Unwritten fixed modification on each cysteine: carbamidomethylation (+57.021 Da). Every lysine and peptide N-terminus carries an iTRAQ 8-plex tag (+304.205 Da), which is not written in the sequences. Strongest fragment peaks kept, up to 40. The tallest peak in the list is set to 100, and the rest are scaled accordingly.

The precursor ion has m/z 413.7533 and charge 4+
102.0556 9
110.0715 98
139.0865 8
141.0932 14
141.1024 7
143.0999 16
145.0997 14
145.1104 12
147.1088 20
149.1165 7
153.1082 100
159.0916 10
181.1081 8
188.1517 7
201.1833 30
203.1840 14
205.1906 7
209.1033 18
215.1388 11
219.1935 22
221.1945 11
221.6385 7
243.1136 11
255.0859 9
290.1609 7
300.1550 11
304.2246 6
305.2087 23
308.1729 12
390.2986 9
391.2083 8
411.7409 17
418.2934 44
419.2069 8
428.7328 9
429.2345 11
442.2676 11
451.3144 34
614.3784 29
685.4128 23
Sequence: ILEGLHAYK
Certainty: 99%
Other possibilities: -
Modified residues: only the fixed ones; Chemical formula: C63[13C]14H126N18[15N]2O19; Error: -4.7 ppm; Explained intensity: 41%; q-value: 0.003; Stretches of unproven order: L2-L5
Identified fragments:
- 102.0556: immonium E
- 110.0715: immonium H
- 300.1550: internal-LEG
- 305.2087: tag ion
- 390.2986: a1
- 411.7409: y4^2+
- 418.2934: b1
- 451.3144: y1
- 614.3784: y2
- 685.4128: y3

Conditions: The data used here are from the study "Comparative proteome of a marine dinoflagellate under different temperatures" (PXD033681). Species sampled: Prorocentrum donghaiense. Trizol protein extraction, reduction/alkylation, trypsin digestion, C18 desalting, iTRAQ 8-plex labelling, high-pH reversed-phase fractionation, nano-LC-MS/MS on a Q Exactive. Sample details: material: cells; medium: K medium in filtered seawater (30 psu); itraq mix: 19, 22, 25 and 28 °C, two biological replicates each. The protease here was trypsin. Instrument used: Q Exactive. Fragmentation used: HCD.